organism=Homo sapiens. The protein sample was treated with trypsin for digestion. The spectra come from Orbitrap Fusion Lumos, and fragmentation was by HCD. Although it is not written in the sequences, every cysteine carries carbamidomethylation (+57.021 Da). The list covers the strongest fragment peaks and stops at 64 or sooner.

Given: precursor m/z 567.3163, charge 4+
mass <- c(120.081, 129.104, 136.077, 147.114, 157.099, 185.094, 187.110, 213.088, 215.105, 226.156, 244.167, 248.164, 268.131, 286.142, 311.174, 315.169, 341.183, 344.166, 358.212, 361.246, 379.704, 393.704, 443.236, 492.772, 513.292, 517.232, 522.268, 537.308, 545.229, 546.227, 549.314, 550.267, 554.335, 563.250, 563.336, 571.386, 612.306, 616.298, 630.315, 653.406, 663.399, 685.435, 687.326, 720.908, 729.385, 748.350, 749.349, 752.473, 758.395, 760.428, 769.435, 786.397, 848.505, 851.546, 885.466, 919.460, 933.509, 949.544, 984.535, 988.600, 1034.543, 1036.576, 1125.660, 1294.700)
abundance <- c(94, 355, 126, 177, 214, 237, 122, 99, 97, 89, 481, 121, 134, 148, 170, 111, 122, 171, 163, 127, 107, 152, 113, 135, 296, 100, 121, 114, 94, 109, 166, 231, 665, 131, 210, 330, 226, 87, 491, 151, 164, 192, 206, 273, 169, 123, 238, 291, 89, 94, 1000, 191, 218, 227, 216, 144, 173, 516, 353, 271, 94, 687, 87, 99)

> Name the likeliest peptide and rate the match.
LKGEDSVPDTVHHVVVPVNPK - 99%

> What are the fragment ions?
129.104,y1-H2O
147.114,y1
185.094,int PD-CO
187.110,int SV
213.088,int PD
226.156,y2-H2O
244.167,y2
311.174,int PVN
315.169,int KGE
341.183,y3-NH3
358.212,y3
513.292,y14+++
537.308,y5-NH3
550.267,int PDTVH
554.335,y5
563.336,y10++
612.306,b6-H2O
630.315,b6
653.406,y6
663.399,y12++
687.326,int PDTVHH
720.908,y13++
729.385,b7
752.473,y7
760.428,y14-H2O++
769.435,y14++
851.546,y8
988.600,y9
1125.660,y10